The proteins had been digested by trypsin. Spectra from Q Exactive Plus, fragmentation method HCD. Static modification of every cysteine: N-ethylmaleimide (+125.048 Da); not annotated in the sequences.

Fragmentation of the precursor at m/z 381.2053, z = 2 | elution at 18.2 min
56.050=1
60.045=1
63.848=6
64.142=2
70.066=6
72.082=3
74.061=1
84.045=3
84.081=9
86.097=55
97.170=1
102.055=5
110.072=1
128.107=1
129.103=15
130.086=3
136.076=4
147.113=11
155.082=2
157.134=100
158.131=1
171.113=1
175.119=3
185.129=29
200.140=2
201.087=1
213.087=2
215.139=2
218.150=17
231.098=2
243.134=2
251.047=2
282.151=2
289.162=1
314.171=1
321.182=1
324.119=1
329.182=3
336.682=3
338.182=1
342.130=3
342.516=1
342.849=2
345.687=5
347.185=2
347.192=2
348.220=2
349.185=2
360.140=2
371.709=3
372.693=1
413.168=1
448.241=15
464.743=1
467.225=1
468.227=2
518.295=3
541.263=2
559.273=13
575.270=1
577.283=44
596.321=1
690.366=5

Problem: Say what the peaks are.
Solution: imm(T) = 74.06 | imm(E-H2O) = 84.05 | imm(K-NH3) = 84.08 | imm(L/I) = 86.10 | imm(E) = 102.06 | y1-H2O = 129.10 | y1-NH3 = 130.09 | y1 = 147.11 | a2 = 157.13 | b2 = 185.13 | y2-H2O = 200.14 | internal EA = 201.09 | internal ET-H2O = 213.09 | internal LE-CO = 215.14 | y2 = 218.15 | internal ET = 231.10 | internal LE = 243.13 | b3 = 314.17 | y3-H2O = 329.18 | y6-H2O++ = 336.68 | internal ETE-H2O = 342.13 | y6++ = 345.69 | y3 = 347.19 | internal ETE = 360.14 | precursor-NH3++ = 372.69 | y4 = 448.24 | y5-H2O = 559.27 | y5 = 577.28 | y6 = 690.37

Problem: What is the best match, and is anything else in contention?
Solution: ALETEAK
Confidence: 99%

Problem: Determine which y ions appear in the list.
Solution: y1, y2, y3, y4, y5 and y6.

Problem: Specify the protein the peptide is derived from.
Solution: Protein clueless (clu, A1ZAB5), residues 2 to 8.

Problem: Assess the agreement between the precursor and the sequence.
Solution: The calculated m/z is 381.2056, so the error is -0.8 ppm.

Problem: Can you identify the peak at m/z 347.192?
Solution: The annotation at m/z 347.192 is y3, which stands for the last 3 residues (EAK), charge 1+.